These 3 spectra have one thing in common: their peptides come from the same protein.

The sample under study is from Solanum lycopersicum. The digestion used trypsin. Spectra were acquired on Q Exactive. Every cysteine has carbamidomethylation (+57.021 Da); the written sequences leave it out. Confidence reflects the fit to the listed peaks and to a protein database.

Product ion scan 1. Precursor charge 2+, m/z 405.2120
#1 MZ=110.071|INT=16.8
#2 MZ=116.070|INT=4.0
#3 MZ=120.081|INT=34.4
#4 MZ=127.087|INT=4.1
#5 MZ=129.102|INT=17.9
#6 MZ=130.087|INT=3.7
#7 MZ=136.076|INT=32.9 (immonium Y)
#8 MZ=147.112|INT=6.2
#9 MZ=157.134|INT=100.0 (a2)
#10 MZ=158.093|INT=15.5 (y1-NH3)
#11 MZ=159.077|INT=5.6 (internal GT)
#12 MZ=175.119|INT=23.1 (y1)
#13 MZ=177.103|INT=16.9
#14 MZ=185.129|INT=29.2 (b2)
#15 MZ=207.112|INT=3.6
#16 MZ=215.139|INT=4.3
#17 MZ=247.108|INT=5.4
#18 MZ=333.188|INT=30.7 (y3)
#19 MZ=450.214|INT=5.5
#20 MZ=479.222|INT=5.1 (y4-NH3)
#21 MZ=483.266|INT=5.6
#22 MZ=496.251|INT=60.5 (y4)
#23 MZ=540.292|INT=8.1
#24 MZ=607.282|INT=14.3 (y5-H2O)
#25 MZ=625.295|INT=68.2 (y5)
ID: ALEYGTR
Confidence in the match: 0.98

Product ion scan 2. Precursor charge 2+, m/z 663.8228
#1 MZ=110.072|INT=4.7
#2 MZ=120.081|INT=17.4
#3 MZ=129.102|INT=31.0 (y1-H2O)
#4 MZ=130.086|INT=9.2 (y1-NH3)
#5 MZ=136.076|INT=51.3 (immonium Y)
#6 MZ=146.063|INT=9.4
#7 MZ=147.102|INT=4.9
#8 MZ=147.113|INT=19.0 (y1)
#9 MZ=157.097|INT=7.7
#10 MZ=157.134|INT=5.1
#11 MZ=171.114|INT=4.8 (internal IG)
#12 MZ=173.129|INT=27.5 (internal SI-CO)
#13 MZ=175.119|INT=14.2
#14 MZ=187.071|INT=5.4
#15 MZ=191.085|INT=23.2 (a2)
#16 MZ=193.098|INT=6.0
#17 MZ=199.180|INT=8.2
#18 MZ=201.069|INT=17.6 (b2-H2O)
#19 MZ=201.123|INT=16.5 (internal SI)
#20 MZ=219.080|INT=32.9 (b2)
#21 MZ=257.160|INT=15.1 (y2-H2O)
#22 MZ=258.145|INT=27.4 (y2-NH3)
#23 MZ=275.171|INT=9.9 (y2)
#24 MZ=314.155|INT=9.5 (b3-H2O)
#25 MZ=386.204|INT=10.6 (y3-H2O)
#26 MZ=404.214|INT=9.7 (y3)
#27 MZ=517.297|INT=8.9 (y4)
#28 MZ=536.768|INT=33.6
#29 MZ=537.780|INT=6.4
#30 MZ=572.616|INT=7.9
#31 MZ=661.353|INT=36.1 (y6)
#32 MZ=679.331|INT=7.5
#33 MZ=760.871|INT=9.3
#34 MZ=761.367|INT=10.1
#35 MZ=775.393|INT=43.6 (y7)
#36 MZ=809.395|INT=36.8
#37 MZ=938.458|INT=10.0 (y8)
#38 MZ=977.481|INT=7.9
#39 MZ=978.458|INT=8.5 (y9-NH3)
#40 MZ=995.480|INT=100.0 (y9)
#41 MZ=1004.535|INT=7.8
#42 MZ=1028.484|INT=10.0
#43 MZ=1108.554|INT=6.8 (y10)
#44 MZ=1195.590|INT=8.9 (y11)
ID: MSIGYNGSLEQK
Confidence in the match: 0.99

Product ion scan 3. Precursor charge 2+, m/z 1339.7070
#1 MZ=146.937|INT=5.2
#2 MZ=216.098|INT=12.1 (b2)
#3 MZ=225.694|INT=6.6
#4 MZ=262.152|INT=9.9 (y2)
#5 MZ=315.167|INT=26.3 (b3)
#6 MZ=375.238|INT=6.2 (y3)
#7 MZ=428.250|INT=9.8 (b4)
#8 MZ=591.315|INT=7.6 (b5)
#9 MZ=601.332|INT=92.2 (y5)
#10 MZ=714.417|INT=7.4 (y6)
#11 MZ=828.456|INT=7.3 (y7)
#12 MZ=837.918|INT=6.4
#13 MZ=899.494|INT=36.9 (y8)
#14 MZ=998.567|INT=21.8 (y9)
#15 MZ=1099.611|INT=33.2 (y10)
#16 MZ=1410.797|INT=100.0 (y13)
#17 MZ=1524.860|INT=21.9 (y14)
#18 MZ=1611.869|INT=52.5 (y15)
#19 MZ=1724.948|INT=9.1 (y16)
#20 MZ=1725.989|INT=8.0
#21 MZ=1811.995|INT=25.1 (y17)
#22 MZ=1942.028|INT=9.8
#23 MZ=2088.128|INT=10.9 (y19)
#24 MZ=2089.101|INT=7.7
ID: TNVLYFESISNPTLTVANIPELSR
Confidence in the match: 0.99

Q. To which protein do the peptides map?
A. Methionine gamma-lyase (A0A3Q7HX49).

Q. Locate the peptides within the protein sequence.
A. TNVLYFESISNPTLTVANIPELSR (63-86), ALEYGTR (186-192), MSIGYNGSLEQK (293-304).

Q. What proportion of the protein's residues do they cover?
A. Residue count: 43 covered of 317 total (14%).